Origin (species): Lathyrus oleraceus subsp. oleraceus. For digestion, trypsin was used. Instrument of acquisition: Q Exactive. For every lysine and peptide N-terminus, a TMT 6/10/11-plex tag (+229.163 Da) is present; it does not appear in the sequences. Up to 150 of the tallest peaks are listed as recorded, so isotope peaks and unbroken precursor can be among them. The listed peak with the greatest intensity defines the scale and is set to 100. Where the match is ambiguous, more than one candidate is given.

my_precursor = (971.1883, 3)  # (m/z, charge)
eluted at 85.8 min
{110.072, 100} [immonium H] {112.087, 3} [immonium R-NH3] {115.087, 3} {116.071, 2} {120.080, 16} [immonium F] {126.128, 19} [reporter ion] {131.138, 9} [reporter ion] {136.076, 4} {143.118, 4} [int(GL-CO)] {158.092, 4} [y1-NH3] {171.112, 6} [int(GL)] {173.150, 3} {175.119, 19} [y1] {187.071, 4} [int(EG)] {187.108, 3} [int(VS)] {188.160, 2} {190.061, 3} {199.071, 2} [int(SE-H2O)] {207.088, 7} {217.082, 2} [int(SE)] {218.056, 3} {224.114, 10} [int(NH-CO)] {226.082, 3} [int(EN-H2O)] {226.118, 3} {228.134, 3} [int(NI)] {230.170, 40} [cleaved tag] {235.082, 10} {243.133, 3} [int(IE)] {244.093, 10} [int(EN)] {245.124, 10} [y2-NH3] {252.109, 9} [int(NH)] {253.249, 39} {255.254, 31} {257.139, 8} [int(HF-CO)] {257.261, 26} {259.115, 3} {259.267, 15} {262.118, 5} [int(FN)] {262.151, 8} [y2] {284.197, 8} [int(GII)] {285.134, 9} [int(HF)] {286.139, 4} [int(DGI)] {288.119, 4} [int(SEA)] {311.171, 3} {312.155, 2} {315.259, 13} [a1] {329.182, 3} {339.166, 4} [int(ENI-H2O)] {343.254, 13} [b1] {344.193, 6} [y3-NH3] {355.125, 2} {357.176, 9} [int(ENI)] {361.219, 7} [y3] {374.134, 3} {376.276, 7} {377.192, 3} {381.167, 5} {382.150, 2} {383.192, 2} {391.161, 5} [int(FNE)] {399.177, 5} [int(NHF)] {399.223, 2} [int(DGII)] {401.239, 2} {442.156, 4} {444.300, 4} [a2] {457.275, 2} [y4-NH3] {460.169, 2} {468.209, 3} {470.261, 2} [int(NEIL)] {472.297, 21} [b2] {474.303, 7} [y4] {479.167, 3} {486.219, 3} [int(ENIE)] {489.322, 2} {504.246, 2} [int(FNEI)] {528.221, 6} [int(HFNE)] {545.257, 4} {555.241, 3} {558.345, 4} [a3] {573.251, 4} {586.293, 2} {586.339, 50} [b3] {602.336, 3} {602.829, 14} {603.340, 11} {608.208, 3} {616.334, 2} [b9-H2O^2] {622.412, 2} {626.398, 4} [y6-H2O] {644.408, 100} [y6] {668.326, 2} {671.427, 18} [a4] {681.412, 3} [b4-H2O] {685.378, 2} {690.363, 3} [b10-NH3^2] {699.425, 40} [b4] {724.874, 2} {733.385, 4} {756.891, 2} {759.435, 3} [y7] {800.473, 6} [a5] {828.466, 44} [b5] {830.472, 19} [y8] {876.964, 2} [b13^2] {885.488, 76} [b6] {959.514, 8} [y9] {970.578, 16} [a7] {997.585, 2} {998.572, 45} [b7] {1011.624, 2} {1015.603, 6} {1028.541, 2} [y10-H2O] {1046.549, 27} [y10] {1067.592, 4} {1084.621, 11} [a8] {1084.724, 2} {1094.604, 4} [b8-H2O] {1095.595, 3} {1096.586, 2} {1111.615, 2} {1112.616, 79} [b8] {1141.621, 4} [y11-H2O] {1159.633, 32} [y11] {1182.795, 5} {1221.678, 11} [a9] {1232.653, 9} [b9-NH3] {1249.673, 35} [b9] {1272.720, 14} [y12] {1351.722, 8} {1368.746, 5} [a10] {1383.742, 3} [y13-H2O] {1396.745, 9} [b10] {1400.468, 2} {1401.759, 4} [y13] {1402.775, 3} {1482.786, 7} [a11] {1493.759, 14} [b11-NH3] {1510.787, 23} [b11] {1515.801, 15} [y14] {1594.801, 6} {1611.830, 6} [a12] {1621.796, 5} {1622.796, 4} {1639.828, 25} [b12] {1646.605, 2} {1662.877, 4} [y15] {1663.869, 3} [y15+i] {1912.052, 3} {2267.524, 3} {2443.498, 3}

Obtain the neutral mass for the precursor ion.
Applying (m/z − 1.00728) × 3 yields 2910.543 Da.

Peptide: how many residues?
The peptide is 24 residues long.

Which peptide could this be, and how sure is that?
IENIEGLNHFNEILSEADGIIVSR
Reliability: very high
Competing matches: none

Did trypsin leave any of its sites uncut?
There are none.

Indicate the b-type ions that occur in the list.
b1, b2, b3, b4, b5, b6, b7, b8, b9, b10, b11, b12 and b13.